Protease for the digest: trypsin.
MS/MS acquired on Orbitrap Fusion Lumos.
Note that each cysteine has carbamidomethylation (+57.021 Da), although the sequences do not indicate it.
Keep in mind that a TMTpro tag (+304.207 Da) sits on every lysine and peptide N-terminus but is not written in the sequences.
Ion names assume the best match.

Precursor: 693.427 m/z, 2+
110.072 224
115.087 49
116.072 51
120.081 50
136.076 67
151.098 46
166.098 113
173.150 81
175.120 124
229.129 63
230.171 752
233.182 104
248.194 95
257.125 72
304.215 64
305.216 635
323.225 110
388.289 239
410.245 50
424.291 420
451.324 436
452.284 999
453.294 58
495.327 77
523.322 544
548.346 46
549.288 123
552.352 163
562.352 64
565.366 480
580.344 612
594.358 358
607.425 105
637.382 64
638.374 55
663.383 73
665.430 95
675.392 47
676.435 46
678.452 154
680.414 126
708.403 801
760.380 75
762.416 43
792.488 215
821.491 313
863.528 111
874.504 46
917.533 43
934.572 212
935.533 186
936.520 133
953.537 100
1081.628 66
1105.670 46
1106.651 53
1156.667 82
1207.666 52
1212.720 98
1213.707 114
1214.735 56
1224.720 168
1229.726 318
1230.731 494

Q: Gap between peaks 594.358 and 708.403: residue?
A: That is a gap of 114.045, so it matches asparagine (N) (residue mass 114.043).

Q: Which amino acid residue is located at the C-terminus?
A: Lysine (K).

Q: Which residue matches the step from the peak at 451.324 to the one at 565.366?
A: The residue mass of asparagine (N) is 114.043, which matches the gap of 114.042.

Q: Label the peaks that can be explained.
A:
  451.324 y1 +K
  565.366 y2 +N
  678.452 y3 +I
  792.488 y4 +N
  863.528 y5 +A
  934.572 y6 +A
  452.284 b1 +F
  523.322 b2 +A
  594.358 b3 +A
  708.403 b4 +N
  821.491 b5 +I
  935.533 b6 +N
  548.346 y2-NH3
  917.533 b6-H2O
  424.291 a1
  495.327 a2
  257.125 int AAN
  120.081 imm(F)
  305.216 whole tag

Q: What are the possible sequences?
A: FAANINK 0.99

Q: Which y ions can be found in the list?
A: y1, y2, y3, y4, y5 and y6.

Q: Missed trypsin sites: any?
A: Zero.

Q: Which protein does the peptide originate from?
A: Aspartate--tRNA ligase, cytoplasmic (Dars1, Q922B2), residues 104 to 110.

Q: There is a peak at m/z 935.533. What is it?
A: m/z 935.533 is identified as b6, representing the first 6 residues (FAANIN), charge 1+.